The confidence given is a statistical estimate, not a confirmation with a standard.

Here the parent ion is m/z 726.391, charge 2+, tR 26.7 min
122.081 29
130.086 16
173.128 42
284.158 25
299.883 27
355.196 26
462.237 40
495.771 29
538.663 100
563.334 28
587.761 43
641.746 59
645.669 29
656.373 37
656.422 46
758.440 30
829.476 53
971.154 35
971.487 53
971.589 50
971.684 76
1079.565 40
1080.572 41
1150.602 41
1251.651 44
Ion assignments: 758.44 [y6+] | 829.48 [y7+ +A] | 1079.57 [y9+ +SY] | 1150.60 [y10+ +A] | 1251.65 [y11+ +T] | 130.09 [y1-NH3+] | 284.16 [b3-H2O+] | 355.20 [b4-H2O+] | 173.13 [a2+] | 1080.57 [y9+ iso1]
Best hit: SLTASYAIQELQK (confidence 0.90)
Molecular formula: C64H106N16O22
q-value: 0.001
Precursor neutral mass: 1450.767 Da
Order not fixed by the main ion series: S1-L2, S5-Y6, I8-K13

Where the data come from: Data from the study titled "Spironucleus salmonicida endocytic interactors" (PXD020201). Sample from Spironucleus salmonicida. Conditions of this sample: extract: native anti-HA co-immunoprecipitation eluate. Enzymatic digestion was performed using trypsin. The mass spectrometer was Orbitrap Fusion Lumos.